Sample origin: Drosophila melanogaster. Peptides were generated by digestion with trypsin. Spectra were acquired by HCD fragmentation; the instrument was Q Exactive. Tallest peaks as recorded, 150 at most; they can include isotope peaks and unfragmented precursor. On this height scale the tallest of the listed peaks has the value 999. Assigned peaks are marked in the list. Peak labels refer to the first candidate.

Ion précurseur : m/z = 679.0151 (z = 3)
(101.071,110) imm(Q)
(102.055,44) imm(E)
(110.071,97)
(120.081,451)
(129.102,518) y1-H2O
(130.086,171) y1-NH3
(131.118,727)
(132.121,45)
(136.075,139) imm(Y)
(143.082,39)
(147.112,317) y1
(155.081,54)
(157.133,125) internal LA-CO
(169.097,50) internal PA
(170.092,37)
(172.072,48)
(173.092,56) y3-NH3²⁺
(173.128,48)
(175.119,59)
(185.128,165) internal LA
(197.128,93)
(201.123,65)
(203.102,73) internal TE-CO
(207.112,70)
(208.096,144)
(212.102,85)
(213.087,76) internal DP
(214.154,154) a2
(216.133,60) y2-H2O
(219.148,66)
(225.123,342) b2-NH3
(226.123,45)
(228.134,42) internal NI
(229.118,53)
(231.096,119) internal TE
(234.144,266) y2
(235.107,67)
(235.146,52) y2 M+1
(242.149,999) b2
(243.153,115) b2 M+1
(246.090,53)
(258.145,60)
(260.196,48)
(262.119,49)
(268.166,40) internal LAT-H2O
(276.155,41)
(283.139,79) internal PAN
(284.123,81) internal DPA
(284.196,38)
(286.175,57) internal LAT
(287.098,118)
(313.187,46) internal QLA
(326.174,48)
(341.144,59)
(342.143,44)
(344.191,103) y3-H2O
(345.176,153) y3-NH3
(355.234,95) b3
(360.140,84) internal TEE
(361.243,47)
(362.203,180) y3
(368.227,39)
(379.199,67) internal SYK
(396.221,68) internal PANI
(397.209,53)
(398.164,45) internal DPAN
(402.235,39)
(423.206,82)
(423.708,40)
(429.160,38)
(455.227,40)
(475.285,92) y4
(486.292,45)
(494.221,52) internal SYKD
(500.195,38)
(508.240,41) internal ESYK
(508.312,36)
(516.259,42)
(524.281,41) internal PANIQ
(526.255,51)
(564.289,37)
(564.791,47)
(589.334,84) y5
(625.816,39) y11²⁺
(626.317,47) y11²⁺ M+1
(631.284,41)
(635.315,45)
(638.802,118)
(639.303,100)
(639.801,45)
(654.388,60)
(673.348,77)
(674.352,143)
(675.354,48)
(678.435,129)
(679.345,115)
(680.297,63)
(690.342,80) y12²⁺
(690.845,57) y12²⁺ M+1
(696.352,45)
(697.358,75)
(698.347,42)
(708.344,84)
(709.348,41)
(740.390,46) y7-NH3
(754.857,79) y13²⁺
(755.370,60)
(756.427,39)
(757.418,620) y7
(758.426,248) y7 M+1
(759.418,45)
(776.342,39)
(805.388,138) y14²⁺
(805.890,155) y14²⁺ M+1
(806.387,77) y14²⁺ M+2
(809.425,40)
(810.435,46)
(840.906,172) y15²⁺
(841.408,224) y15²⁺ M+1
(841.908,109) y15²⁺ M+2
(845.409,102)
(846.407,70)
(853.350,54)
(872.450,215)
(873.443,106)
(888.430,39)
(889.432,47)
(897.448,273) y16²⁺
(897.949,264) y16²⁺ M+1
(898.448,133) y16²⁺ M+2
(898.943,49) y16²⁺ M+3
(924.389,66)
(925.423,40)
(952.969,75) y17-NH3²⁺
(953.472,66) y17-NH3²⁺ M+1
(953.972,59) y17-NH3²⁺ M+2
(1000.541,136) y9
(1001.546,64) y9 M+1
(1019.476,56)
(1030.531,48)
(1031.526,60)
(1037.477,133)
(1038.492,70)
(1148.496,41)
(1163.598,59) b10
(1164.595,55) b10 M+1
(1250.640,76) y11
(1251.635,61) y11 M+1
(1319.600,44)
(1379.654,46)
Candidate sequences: {"LQLATEESYKDPANIQSK": 0.99}
Molecular formula: C88H143N23O32
Organism: Drosophila melanogaster
Residues whose order the peaks leave open: L1-Q2, S8-Y9, P12-A13